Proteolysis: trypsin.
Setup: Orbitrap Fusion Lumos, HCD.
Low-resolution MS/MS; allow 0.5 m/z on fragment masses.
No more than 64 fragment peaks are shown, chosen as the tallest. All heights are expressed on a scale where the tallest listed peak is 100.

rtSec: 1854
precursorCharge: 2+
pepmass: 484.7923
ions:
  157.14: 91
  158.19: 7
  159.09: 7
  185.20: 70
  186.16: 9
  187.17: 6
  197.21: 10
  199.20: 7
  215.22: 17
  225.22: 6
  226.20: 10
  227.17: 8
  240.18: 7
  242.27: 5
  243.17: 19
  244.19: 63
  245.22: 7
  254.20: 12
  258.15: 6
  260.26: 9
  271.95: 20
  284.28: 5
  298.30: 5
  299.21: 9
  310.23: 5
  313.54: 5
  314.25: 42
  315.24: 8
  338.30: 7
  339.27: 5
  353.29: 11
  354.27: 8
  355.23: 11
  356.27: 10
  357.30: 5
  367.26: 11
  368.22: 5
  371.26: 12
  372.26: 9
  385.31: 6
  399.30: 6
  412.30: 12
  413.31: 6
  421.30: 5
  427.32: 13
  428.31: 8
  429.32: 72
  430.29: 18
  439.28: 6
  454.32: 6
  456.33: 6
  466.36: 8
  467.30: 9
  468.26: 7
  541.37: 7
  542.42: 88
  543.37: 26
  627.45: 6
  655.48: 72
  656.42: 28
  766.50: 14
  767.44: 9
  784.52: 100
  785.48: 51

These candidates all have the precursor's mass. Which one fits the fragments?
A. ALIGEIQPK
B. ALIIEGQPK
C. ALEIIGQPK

Choice C (ALEIIGQPK).

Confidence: 0.99
Annotated peaks: 784.52 is y7 | 157.14 is a2 | 542.42 is y5 | 429.32 is y4 | 655.48 is y6 | 185.20 is b2 | 244.19 is y2 | 785.48 is y7 M+1 | 314.25 is b3 | 656.42 is y6 M+1 | 543.37 is y5 M+1 | 271.95 is y5^2 | 430.29 is y4 M+1 | 215.22 is y4^2 | 766.50 is y7-H2O | 427.32 is b4 | 412.30 is y4-NH3 | 355.23 is y3-NH3 | 226.20 is y2-H2O | 372.26 is y3 | 399.30 is a4